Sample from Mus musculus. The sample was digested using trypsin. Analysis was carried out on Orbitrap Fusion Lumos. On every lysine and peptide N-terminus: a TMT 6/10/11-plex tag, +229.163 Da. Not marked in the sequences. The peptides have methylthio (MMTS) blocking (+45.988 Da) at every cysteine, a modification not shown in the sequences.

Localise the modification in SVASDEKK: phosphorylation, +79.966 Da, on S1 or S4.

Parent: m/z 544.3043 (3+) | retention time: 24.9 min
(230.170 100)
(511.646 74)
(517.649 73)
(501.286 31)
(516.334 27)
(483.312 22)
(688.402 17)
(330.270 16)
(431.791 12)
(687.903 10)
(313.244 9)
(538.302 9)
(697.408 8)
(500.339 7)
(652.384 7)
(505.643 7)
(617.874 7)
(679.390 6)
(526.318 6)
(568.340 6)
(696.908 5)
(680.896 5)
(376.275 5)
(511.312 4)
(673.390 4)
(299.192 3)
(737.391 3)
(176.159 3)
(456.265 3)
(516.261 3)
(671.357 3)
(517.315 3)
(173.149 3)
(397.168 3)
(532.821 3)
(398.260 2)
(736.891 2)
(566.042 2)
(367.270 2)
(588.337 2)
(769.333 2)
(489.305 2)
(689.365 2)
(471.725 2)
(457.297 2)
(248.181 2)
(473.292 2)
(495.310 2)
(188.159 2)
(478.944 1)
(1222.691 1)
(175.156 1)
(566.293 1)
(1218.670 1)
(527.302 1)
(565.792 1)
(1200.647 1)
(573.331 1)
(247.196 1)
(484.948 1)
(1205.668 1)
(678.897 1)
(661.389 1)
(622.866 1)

The site of modification is S1; the peptide is S[+79.9663]VASDEKK. The evidence from b1 at 397.168, y6^2 at 568.340 and y7^2 at 617.874 fits S1 and not S4.

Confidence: secure, 99%
Assigned peaks:
230.170  intact tag
367.270  y2^2
376.275  y1
397.168  b1
398.260  b2-98
431.791  y3^2
489.305  y4^2
511.646  precursor-98^3
532.821  y5^2
538.302  precursor-18^3
568.340  y6^2
617.874  y7^2
671.357  b5-98
689.365  int(SDEK)
769.333  b5